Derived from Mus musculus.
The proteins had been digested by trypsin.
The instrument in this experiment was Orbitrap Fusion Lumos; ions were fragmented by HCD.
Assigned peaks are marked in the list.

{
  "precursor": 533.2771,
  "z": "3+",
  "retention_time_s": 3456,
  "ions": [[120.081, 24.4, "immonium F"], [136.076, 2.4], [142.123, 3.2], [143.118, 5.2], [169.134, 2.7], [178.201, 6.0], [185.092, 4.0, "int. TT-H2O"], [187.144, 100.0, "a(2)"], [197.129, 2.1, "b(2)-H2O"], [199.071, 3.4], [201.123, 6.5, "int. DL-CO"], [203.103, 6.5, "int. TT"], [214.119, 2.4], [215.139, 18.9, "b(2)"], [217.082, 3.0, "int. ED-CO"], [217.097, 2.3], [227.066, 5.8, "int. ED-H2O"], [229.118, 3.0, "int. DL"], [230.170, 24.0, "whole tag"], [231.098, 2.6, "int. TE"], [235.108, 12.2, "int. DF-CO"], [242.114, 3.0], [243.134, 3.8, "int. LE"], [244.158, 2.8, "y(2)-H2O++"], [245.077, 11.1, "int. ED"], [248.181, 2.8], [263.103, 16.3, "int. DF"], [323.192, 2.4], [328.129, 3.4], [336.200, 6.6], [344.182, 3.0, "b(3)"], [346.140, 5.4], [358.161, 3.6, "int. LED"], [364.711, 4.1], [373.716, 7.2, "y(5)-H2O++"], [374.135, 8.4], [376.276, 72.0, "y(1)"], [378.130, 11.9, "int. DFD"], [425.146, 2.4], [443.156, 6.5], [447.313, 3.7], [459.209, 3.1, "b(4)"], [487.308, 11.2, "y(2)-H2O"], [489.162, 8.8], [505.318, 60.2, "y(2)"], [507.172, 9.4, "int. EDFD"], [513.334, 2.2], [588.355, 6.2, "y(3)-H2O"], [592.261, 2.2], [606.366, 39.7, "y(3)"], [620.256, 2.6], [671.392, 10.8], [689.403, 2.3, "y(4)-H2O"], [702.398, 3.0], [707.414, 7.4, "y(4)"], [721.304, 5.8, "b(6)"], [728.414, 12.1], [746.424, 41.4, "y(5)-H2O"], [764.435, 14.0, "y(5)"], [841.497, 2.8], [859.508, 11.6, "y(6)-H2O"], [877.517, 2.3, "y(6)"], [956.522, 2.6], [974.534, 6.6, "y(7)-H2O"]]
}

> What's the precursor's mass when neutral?
Using (m/z − 1.00728) × 3, the mass is 1596.809 Da.

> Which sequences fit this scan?
TLEDFDLGTTEK(tmt) (0.99)

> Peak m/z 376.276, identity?
It is y(1) at m/z 376.276: the last residue (K), charge 1+.

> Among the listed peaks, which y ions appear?
y1, y2, y3, y4, y5 and y6.

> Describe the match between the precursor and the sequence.
Calc. m/z 533.2768, error +0.6 ppm.